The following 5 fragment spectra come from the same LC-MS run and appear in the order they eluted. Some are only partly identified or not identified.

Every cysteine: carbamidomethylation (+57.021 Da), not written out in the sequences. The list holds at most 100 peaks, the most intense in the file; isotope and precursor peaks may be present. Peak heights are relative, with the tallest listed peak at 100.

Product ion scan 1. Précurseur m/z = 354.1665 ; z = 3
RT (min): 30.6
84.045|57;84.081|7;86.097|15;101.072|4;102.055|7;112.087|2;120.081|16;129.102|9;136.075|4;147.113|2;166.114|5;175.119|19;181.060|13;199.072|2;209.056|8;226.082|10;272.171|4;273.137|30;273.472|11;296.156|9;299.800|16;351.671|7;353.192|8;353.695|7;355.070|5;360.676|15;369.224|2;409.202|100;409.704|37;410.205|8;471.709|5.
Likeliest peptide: ENPEMERR (confidence 99%)
Calculated monoisotopic mass: 1059.4767 Da
Bonds covered: 5 of 7
Source protein: Phosphoribosylformylglycinamidine synthase (purL, Q88P16)
Protein positions: 471-478
Species: Pseudomonas putida
Annotated peaks:
- 175.119: y1
- 166.114: y2²⁺
- 296.156: y4²⁺
- 360.676: y5²⁺
- 409.202: y6²⁺
- 273.137: y6³⁺
- 351.671: y5-H2O²⁺
- 226.082: b2-H2O
- 102.055: a1
- 84.045: imm. E-H2O
- 112.087: imm. R-NH3
- 273.472: y6³⁺ M+1
- 409.704: y6²⁺ M+1
- 410.205: y6²⁺ M+2

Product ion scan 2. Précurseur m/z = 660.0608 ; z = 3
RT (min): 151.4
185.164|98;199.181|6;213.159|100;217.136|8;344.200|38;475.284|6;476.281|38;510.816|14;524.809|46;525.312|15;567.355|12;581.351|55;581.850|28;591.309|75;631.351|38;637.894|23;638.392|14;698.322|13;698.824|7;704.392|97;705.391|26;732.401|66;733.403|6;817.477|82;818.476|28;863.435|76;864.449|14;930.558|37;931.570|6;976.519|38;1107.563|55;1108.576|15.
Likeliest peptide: LVEHKKDVVILLDSITR (confidence 90%)
Calculated monoisotopic mass: 1977.1623 Da
Bonds covered: 6 of 16
Source protein: Transcription termination factor Rho (rho, Q88CG7)
Protein positions: 253-269
Species: Pseudomonas putida
Annotated peaks:
- 476.281: y4
- 591.309: y5
- 704.392: y6
- 817.477: y7
- 930.558: y8
- 213.159: b2
- 524.809: b9²⁺
- 581.351: b10²⁺
- 637.894: b11²⁺
- 185.164: a2
- 525.312: b9²⁺ M+1
- 581.850: b10²⁺ M+1
- 638.392: b11²⁺ M+1
- 705.391: y6 M+1
- 818.476: y7 M+1
Probable second peptide in the scan: LVMLMTGAQSIR (2+), giving b3 344.200, y6 631.351, y7 732.401, y8 863.435, y9 976.519, y10 1107.563

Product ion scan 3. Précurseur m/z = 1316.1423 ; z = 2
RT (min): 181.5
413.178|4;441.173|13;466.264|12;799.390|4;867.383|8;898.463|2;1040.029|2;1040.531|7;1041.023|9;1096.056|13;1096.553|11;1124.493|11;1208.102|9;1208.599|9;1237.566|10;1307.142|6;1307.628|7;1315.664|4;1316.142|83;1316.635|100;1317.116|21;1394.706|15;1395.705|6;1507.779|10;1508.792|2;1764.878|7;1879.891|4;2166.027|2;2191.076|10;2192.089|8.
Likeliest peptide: TDSHPTIDAADLPYHVVAFDYGVK (confidence 90%)
Calculated monoisotopic mass: 2630.2653 Da
Bonds covered: 9 of 23
Source protein: Carbamoyl phosphate synthase small chain (carA, Q88DU5)
Protein positions: 179-202
Species: Pseudomonas putida
Annotated peaks:
- 466.264: y4
- 799.390: y7
- 898.463: y8
- 1394.706: y12
- 1507.779: y13
- 1764.878: y16
- 1879.891: y17
- 2191.076: y20
- 1096.056: y20²⁺
- 1208.102: y22²⁺
- 441.173: b4
- 867.383: b8
- 1124.493: b11
- 1237.566: b12
- 2166.027: b20
- 413.178: a4
- 1307.142: p-H2O²⁺
- 1316.142: p²⁺
- 1096.553: y20²⁺ M+1
- 1208.599: y22²⁺ M+1
- 1316.635: p²⁺ M+1
- 1395.705: y12 M+1
- 1508.792: y13 M+1
- 2192.089: y20 M+1

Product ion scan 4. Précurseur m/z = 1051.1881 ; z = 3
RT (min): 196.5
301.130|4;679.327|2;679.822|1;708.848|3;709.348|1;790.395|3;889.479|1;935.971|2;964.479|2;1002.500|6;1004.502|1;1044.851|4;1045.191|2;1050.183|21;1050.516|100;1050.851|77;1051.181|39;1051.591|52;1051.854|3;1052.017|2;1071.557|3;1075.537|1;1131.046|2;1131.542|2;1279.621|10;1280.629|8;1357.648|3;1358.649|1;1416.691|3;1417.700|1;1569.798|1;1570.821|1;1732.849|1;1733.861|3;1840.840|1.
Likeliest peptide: RYPAVNASIDGTDIVYHGFADVGVAVSSDR (confidence 60%) or none of these (confidence 40%)
Annotated peaks:
- 790.395: y8
- 889.479: y9
- 1004.502: y10
- 1075.537: y11
- 1279.621: y13
- 1416.691: y14
- 708.848: y14²⁺
- 1051.181: p³⁺
- 709.348: y14²⁺ M+1
- 1280.629: y13 M+1
- 1417.700: y14 M+1

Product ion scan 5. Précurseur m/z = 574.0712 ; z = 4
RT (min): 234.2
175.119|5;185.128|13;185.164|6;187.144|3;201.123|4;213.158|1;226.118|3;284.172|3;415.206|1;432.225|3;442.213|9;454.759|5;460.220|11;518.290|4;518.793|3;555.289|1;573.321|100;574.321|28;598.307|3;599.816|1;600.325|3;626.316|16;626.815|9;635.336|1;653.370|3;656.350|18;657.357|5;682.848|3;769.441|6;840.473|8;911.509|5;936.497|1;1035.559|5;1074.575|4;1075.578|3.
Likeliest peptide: AILASRPQPWVYAALGALMHK (confidence 90%)
Calculated monoisotopic mass: 2292.2565 Da
Bonds covered: 8 of 20
Source protein: Response regulator/TPR domain protein (PP_0768, Q88PT0)
Protein positions: 190-210
Species: Pseudomonas putida
Annotated peaks:
- 284.172: y2
- 415.206: y3
- 656.350: y6
- 769.441: y7
- 840.473: y8
- 911.509: y9
- 1074.575: y10
- 185.128: b2
- 657.357: y6 M+1
- 1075.578: y10 M+1

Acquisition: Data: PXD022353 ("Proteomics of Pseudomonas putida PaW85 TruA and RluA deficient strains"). The sample is from Pseudomonas putida KT2440. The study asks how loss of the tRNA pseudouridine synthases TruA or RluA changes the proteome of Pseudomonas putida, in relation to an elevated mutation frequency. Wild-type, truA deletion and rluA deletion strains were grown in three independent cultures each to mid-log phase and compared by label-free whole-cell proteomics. Protein cleavage by trypsin. These spectra were measured on LTQ Orbitrap XL.